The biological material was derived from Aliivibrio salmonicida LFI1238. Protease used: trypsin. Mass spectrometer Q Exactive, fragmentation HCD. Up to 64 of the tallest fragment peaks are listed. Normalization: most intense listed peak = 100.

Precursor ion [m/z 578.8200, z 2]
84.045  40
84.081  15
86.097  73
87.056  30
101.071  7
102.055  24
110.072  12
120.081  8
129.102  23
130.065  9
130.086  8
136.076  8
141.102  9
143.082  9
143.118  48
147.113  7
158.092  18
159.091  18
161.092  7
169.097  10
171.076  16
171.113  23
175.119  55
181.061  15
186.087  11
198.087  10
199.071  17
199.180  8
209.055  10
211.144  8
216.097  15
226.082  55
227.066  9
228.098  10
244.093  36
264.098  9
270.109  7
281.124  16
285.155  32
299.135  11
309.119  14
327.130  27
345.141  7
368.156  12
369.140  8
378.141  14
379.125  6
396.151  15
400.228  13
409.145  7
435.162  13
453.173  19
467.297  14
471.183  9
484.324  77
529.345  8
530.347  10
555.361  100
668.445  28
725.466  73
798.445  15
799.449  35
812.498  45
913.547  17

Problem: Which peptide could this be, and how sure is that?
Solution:
  ENTSGIAPLVR, 99%

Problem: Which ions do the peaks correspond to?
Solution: {"175.12": "y1", "484.32": "y4", "555.36": "y5", "668.45": "y6", "725.47": "y7", "812.50": "y8", "913.55": "y9", "244.09": "b2", "345.14": "b3", "158.09": "y1-NH3", "467.30": "y4-NH3", "226.08": "b2-H2O", "227.07": "b2-NH3", "327.13": "b3-H2O", "471.18": "b5-H2O", "102.06": "a1", "216.10": "a2", "141.10": "internal AP-CO", "143.12": "internal GI-CO", "169.10": "internal AP", "171.11": "internal GI", "211.14": "internal PL", "84.05": "imm E-H2O", "86.10": "imm L/I", "87.06": "imm N"}

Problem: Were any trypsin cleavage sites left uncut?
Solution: No missed sites.

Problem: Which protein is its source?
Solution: 3,4-dihydroxy-2-butanone 4-phosphate synthase (ribBA, B6EI98), residues 241 to 251.

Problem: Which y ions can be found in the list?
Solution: y1, y4, y5, y6, y7, y8 and y9.